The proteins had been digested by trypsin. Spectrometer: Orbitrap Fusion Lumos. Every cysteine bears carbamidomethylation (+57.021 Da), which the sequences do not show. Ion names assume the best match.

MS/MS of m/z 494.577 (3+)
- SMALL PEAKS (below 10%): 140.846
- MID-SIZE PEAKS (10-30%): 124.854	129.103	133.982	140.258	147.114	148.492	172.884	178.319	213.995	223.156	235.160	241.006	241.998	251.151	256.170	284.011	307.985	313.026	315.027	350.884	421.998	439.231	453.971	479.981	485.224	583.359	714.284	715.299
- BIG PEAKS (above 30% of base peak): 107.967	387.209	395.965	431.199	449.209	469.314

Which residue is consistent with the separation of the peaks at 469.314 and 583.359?
The difference is 114.045, which corresponds to asparagine (N), residue mass 114.043.

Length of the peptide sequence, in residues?
13 residues long.

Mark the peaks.
147.114 = y1 +K | 469.314 = y4 +PPK | 235.160 = y4(2+) | 583.359 = y5 +N | 251.151 = b2 +HL | 439.231 = b4 +ST | 714.284 = b6 +CD | 129.103 = y1-H2O | 223.156 = a2

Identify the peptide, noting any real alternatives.
HLSTCDGQNPPKK
ID confidence: 99%

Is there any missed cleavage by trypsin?
Missed cleavages: 1; C-terminal to K12.